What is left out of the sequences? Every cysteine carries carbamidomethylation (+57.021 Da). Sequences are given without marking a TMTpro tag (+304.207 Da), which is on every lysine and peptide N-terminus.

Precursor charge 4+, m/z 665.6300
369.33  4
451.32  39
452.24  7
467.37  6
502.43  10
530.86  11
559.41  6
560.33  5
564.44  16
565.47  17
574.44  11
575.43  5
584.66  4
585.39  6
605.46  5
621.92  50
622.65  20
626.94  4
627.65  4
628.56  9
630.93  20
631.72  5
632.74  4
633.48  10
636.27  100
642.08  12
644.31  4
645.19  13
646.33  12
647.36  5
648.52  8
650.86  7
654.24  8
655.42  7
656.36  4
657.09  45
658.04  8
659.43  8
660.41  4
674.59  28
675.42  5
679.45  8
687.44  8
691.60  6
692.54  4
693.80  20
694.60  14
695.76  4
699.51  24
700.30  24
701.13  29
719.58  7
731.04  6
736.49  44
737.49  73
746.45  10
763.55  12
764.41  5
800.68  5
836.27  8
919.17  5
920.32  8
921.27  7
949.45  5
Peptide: GGVTGSPEASISGSKGDLK, probability 99%
Modifications: only the fixed ones; Formula: C96[13C]21H198N24[15N]6O38; Matched intensity: 47%; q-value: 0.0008; Order taken from the database: G1-S6, P7-E8
Labelled peaks: 451.32: y1; 452.24: y1 13C; 530.86: b9++; 564.44: y2; 565.47: b10-H2O++; 574.44: b10++; 621.92: b11-H2O++; 628.56: y6++; 630.93: b11++; 657.09: y7++; 674.59: b12++; 679.45: y3; 736.49: y4; 737.49: b14-H2O++; 746.45: b14++; 763.55: b6; 764.41: b6 13C; 800.68: y10++; 836.27: y11++

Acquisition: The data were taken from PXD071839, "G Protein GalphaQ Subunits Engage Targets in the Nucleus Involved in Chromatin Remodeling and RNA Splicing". Sample species: Homo sapiens. Sample conditions: strain: HEK293A; material: cells; extract: streptavidin pulldown of biotinylated proteins; multiplexed conditions: Galphaq(Q209L)-TurboID, Galphaq(wild type)-TurboID, TurboID-CaaX control. The proteins had been digested by trypsin. MS2 spectra: CID, acquired on Orbitrap Fusion. Fragment tolerance: 0.5 m/z.